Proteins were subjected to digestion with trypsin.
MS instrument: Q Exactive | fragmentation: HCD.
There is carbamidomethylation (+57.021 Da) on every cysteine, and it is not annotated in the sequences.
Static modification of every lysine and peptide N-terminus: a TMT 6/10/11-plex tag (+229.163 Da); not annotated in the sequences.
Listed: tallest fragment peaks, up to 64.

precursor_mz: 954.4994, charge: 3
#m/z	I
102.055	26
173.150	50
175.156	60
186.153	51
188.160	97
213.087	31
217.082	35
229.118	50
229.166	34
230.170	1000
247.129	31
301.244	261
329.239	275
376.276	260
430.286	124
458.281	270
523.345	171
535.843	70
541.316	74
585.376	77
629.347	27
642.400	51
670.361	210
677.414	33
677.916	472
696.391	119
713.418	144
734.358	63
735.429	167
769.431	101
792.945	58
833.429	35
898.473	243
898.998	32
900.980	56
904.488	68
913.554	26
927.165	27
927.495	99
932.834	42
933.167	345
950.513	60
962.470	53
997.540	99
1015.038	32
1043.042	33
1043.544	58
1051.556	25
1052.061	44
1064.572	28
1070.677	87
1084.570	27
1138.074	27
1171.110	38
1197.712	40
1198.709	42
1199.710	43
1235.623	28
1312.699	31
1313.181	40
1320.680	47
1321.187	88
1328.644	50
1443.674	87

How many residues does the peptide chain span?
A total of 18 residues.

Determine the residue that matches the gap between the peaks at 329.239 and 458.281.
Here the gap is 129.042, a match for glutamate (E) with its residue mass of 129.043.

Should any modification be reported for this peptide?
Yes (oxidation on M3 and oxidation to kynurenine on W16).

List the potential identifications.
VEM[Oxidation]EVEVSEDDANVKW[Trp->Kynurenin]FK
Match confidence: probable

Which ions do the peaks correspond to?
376.276 = y1, 523.345 = y2, 713.418 = y3, 1070.677 = y4, 535.843 = y4++, 585.376 = y5++, 642.400 = y6++, 677.916 = y7++, 735.429 = y8++, 792.945 = y9++, 900.980 = y11++, 950.513 = y12++, 1015.038 = y13++, 1064.572 = y14++, 329.239 = b1, 458.281 = b2, 734.358 = b4, 833.429 = b5, 962.470 = b6, 696.391 = y3-NH3, 541.316 = b3-CH4SO, 670.361 = b4-CH4SO, 769.431 = b5-CH4SO, 898.473 = b6-CH4SO, 997.540 = b7-CH4SO, 1084.570 = b8-CH4SO, 1328.644 = b10-CH4SO, 1443.674 = b11-CH4SO, 301.244 = a1, 430.286 = a2, 933.167 = precursor-CH4SO+++, 217.082 = internal-SE, 229.118 = internal-EV, 102.055 = immonium E, 230.170 = tag ion